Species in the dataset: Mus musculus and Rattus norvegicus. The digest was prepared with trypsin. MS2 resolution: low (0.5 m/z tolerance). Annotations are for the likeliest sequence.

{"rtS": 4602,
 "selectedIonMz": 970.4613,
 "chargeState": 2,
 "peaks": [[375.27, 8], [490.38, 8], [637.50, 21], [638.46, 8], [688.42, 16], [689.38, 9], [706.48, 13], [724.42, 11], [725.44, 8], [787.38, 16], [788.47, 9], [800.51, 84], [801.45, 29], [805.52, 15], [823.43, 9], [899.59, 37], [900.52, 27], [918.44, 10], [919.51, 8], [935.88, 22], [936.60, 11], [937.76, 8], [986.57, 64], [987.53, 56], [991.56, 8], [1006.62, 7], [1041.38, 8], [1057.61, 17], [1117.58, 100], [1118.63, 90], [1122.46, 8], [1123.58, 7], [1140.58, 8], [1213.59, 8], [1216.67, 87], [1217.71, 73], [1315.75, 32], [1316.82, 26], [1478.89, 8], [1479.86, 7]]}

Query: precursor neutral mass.
The expression (m/z − 1.00728) × 2 evaluates to 1938.908 Da.

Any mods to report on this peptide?
No, none.

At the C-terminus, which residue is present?
Residue: arginine (R).

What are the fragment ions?
- 375.27: y3
- 490.38: y4
- 637.50: y5
- 638.46: y5 isotope
- 706.48: b7-H2O
- 724.42: b7
- 800.51: y6
- 801.45: y6 isotope
- 805.52: b8-H2O
- 823.43: b8
- 899.59: y7
- 900.52: y7 isotope
- 936.60: b9-H2O
- 937.76: b9-H2O isotope
- 986.57: y8
- 1041.38: b10
- 1117.58: y9
- 1140.58: b11
- 1216.67: y10
- 1217.71: y10 isotope
- 1315.75: y11
- 1316.82: y11 isotope
- 1478.89: y12
- 1479.86: y12 isotope

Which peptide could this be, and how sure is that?
1. TTSGDYVVMSVYFDLSR, probability 99%

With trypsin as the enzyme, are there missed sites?
Missed cleavages: none.

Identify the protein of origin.
Gamma-aminobutyric acid receptor subunit gamma-2 (Gabrg2, P22723, Mus musculus), residues 253 to 269; number of other genes with the same peptide: 1.

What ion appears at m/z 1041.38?
m/z 1041.38 is labelled b10, which refers to the first 10 residues (TTSGDYVVMS), charge 1+.